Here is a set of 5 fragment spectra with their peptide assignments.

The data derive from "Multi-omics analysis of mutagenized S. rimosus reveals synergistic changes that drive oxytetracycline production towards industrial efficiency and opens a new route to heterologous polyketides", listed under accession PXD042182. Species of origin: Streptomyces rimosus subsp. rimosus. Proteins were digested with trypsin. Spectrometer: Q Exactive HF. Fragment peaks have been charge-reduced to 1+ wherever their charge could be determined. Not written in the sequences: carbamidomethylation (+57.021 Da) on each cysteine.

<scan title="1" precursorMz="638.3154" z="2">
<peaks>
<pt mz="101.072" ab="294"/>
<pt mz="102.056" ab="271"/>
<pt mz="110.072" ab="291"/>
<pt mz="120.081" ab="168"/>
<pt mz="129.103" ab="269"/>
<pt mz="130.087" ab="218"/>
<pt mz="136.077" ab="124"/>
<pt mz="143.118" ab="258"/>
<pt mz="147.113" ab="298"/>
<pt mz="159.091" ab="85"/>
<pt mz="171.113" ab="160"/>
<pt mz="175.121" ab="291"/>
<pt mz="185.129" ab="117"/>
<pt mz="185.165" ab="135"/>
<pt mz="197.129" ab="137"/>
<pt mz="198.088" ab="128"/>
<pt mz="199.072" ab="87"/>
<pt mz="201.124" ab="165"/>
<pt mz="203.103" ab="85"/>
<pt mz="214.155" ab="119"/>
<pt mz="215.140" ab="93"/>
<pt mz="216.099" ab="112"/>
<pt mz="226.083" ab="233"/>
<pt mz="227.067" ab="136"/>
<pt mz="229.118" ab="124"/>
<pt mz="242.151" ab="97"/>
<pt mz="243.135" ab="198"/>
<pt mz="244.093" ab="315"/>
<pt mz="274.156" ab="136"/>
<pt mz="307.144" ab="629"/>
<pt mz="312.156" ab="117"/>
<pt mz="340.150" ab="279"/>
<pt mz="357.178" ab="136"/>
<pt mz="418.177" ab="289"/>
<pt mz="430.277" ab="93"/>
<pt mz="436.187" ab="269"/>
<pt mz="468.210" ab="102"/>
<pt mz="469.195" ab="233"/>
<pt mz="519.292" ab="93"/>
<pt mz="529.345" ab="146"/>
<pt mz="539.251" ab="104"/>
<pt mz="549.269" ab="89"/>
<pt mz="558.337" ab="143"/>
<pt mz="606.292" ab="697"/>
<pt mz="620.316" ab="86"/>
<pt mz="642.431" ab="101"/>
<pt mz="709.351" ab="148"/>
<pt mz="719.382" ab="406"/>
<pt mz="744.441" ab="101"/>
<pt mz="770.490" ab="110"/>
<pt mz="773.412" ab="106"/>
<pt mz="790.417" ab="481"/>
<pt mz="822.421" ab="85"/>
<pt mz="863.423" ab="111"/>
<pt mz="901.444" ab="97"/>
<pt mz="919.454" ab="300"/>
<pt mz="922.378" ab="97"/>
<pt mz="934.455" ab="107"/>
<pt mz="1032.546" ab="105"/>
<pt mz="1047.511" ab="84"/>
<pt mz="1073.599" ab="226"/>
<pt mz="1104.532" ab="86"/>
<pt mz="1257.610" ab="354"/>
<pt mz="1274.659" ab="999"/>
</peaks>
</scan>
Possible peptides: {"QDLEALGIECK": "99%"}
PTMs: only the fixed ones | Elemental formula: C53H90N14O20S | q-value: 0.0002 | Measured neutral mass: 1274.616 Da | Residues whose order the peaks leave open: Q1-D2
Labelled peaks: a1+ (101.07); immonium E (102.06); y1-H2O+ (129.10); y1-NH3+ (130.09); int(LG-CO) (143.12); y1+ (147.11); int(LG) (171.11); int(AL) (185.13); int(DL-CO) (201.12); int(LE-CO) (215.14); a2+ (216.10); b2-H2O+ (226.08); b2-NH3+ (227.07); int(DL) (229.12); int(ALG) (242.15); int(LE) (243.14); b2+ (244.09); y2+ (307.14); b3-NH3+ (340.15); b3+ (357.18); y3-H2O+ (418.18); y3+ (436.19); b4-H2O+ (468.21); b4-NH3+ (469.20); b5-H2O+ (539.25); y4+ (549.27); y5+ (606.29); b7-H2O+ (709.35); y6+ (719.38); y7+ (790.42); y8-H2O+ (901.44); y8+ (919.45); y9+ (1032.55)

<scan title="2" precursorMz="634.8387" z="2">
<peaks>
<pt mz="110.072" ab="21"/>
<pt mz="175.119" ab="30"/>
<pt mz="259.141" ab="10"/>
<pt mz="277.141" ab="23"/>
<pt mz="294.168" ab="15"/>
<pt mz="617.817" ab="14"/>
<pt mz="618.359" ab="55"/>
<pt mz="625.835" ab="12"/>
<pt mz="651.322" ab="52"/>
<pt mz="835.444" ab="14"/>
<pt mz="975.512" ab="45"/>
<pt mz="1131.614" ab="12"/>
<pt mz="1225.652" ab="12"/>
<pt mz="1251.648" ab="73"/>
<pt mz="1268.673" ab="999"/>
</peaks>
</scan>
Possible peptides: {"HRLEDAISATR": "99%"}
PTMs: none | Elemental formula: C52H89N19O18 | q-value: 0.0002 | Measured neutral mass: 1267.663 Da | Residues whose order the peaks leave open: L3-D5, A6-I7, S8-T10
Labelled peaks: immonium H (110.07); y1+ (175.12); y2-NH3+ (259.14); b2-NH3+ (277.14); b2+ (294.17); y6+ (618.36); parent-H2O++ (625.84); b5+ (651.32); b7+ (835.44); y9+ (975.51); y10+ (1131.61); parent+ (1268.67)

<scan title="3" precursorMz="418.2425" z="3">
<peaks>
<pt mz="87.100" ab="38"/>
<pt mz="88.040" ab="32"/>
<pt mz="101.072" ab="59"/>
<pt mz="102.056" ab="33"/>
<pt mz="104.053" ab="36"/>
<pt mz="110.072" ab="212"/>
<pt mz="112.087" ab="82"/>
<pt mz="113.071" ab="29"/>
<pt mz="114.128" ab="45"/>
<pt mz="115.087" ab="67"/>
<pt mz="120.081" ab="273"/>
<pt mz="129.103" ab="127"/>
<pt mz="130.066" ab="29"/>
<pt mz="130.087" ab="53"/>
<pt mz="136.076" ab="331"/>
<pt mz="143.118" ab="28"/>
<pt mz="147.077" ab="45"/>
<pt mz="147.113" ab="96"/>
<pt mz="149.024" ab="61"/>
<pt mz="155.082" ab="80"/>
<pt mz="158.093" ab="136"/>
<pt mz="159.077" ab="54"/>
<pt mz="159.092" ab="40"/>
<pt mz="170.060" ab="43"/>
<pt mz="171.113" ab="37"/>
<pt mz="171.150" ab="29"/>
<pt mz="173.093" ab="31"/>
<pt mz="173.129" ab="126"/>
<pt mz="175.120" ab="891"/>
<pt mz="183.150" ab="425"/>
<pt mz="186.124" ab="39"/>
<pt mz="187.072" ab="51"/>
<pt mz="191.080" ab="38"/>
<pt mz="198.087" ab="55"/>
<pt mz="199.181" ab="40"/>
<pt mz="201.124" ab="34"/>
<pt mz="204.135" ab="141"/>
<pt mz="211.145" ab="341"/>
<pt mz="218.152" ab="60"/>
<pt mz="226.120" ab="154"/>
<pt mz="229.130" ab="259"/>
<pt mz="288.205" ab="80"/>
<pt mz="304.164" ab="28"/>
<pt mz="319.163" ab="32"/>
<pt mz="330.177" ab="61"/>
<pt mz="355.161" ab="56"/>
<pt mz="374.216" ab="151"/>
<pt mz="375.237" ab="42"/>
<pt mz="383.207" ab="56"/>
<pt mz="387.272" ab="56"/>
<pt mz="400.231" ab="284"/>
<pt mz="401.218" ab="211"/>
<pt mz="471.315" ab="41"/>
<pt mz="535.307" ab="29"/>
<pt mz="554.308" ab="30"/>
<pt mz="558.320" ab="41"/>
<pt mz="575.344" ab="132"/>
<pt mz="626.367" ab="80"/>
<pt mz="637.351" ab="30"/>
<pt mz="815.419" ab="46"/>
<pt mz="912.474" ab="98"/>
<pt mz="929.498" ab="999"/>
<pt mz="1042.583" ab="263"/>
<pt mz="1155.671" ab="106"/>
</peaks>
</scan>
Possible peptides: {"PLLPGAEPFRR": "98%"}
PTMs: none | Elemental formula: C58H93N17O14 | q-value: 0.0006 | Measured neutral mass: 1251.706 Da | Residues whose order the peaks leave open: P4-E7, P8-R10
Labelled peaks: immonium E (102.06); immonium R-NH3 (112.09); immonium F (120.08); int(PG) (155.08); y1-NH3+ (158.09); y1+ (175.12); a2+ (183.15); b2+ (211.15); int(PGA) (226.12); int(PGAE) (355.16); y4-NH3+ (558.32); y4+ (575.34); y7-NH3+ (815.42); y8-NH3+ (912.47); y8+ (929.50); y9+ (1042.58); y10+ (1155.67)

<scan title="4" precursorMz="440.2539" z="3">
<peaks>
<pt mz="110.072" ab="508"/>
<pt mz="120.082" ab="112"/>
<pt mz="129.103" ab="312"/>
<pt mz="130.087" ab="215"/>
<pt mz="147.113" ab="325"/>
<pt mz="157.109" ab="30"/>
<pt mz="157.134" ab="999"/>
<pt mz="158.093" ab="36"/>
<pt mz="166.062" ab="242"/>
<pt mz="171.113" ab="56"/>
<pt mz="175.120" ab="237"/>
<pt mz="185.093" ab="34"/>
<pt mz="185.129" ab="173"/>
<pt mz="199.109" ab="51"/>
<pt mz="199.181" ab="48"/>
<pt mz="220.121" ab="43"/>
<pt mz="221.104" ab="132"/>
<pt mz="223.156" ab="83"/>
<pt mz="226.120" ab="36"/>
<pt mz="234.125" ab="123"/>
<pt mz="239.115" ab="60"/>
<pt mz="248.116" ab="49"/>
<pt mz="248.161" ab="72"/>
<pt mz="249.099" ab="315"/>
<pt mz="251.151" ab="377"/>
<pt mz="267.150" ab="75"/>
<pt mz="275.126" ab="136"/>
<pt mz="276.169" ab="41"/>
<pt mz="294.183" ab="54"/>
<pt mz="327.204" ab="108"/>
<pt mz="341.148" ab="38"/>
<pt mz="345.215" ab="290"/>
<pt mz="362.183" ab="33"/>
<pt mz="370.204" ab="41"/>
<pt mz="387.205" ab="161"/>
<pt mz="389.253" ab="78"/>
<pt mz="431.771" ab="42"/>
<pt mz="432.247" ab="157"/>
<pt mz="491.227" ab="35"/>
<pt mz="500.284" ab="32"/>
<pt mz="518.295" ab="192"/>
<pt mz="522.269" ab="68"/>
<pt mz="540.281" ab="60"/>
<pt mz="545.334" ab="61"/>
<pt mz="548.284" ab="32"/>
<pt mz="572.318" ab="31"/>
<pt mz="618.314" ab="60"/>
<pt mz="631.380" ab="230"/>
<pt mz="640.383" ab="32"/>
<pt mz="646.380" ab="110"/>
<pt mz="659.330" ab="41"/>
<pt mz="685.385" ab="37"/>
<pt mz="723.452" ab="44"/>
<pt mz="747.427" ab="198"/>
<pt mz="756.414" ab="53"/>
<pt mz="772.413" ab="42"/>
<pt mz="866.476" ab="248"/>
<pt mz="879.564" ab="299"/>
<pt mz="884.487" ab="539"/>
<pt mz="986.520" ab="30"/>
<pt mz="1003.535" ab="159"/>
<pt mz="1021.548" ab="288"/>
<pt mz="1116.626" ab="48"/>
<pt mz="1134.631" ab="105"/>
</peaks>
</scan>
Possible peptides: {"AIIHHTTLSPTK": "99%"}
PTMs: none | Elemental formula: C59H99N17O17 | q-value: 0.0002 | Measured neutral mass: 1317.740 Da | Residues whose order the peaks leave open: A1-I2
Labelled peaks: immonium H (110.07); y1-H2O+ (129.10); y1-NH3+ (130.09); y1+ (147.11); a2+ (157.13); int(PT-CO) (171.11); int(SP) (185.09); b2+ (185.13); int(PT) (199.11); int(HT-H2O) (221.10); int(IH-CO) (223.16); int(HT) (239.12); y2+ (248.16); int(IH) (251.15); int(HH) (275.13); y3-H2O+ (327.20); y3+ (345.22); y4+ (432.25); y5+ (545.33); y6+ (646.38); y7+ (747.43); b7-H2O+ (756.41); y8-H2O+ (866.48); y8+ (884.49); y9-H2O+ (1003.54); y9+ (1021.55); y10-H2O+ (1116.63); y10+ (1134.63)

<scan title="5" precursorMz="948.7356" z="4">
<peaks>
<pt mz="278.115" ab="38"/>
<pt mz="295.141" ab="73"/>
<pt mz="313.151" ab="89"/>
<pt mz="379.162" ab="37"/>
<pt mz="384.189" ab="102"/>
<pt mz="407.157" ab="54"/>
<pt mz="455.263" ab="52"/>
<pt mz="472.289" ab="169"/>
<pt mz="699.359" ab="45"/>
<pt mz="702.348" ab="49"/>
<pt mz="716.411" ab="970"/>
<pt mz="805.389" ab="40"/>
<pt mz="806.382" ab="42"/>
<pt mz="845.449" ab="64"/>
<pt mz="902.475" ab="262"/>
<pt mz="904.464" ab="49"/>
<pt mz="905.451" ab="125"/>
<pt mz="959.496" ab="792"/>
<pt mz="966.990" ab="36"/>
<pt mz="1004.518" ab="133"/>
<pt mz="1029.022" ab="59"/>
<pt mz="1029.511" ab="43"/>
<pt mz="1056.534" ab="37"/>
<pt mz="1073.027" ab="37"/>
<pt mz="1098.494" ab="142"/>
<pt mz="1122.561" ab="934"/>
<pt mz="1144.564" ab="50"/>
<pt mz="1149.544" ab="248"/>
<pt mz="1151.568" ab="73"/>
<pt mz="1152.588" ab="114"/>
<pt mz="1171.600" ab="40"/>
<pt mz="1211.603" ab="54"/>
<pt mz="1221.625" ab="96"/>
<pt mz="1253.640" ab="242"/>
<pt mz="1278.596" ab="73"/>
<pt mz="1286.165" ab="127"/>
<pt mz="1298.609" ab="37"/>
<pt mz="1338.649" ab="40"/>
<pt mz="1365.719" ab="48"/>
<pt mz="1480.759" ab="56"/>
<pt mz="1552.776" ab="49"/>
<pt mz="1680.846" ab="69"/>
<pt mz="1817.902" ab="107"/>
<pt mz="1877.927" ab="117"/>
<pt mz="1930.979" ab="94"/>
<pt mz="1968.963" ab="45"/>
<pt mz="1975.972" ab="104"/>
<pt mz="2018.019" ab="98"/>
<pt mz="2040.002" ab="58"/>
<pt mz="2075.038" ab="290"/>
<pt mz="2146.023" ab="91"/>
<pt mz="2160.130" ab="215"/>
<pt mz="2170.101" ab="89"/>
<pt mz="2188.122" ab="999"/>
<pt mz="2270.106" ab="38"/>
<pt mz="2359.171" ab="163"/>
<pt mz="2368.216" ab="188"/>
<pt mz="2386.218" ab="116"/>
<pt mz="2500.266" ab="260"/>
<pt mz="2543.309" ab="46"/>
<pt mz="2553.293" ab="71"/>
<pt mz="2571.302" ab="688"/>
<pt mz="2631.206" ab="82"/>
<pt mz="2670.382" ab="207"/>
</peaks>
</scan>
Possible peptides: {"IVTFAAGYHGTTYVAQHLSGLPTNAVYGGEPFPVTR": "90%"}
PTMs: none | Elemental formula: C175H259N45O50 | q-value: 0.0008 | Measured neutral mass: 3790.913 Da | Residues whose order the peaks leave open: I1-A15, P22-T23, P31-F32, P33-R36
Labelled peaks: int(YGG) (278.12); int(PTN-H2O) (295.14); int(PTN) (313.15); int(PTNA) (384.19); int(YGGE) (407.16); y4-NH3+ (455.26); y4+ (472.29); y6+ (716.41); y7+ (845.45); y8+ (902.48); y9+ (959.50); b20-H2O++ (1029.02); b20-NH3++ (1029.51); y10+ (1122.56); y11+ (1221.63); b25++ (1286.17); b15+ (1552.78); b16+ (1680.85); b17+ (1817.90); b18+ (1930.98); b19+ (2018.02); b20+ (2075.04); a21+ (2160.13); b21-H2O+ (2170.10); b21+ (2188.12); b23-H2O+ (2368.22); b23+ (2386.22); b24+ (2500.27); a25+ (2543.31); b25-H2O+ (2553.29); b25+ (2571.30); b26+ (2670.38)